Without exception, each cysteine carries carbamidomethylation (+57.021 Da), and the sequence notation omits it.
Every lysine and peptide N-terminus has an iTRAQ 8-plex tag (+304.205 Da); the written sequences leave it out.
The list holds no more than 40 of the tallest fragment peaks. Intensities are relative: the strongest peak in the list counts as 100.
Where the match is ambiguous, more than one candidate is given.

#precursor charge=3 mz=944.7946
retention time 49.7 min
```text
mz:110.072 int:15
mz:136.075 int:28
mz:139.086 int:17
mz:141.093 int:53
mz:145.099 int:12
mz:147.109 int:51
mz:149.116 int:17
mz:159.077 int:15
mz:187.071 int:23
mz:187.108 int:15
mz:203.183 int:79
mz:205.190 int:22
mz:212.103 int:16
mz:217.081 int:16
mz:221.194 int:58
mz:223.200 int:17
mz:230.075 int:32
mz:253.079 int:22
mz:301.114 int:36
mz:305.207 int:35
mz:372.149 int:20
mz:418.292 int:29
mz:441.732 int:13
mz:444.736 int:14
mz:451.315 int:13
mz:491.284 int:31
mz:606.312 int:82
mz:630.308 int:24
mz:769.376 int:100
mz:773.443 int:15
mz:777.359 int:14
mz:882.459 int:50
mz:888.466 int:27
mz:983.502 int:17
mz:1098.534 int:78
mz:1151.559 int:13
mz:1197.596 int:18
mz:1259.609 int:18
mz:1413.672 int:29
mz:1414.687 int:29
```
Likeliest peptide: WDYITDVTDPNKEDAANDAA (good)
Modified residues: only the fixed ones; Bonds covered: 8 of 19; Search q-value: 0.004; Organism: Penaeus vannamei
Fragment ions: {"b1": 491.284, "b2": 606.312, "b3": 769.376, "b4": 882.459, "b5": 983.502, "b6": 1098.534, "b7": 1197.596, "b9": 1413.672, "y4-H2O": 372.149, "int. PNKE": 773.443, "int. PNKED": 888.466, "Y immonium": 136.075, "b9 isotope": 1414.687}

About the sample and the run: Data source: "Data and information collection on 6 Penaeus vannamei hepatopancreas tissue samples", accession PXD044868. In terms of species, the sample is from Penaeus vannamei. Sample conditions: material: hepatopancreas; treatment: white spot syndrome virus infection; time: 12 h post infection. Digestion of the proteins employed trypsin. Recorded on Q Exactive HF.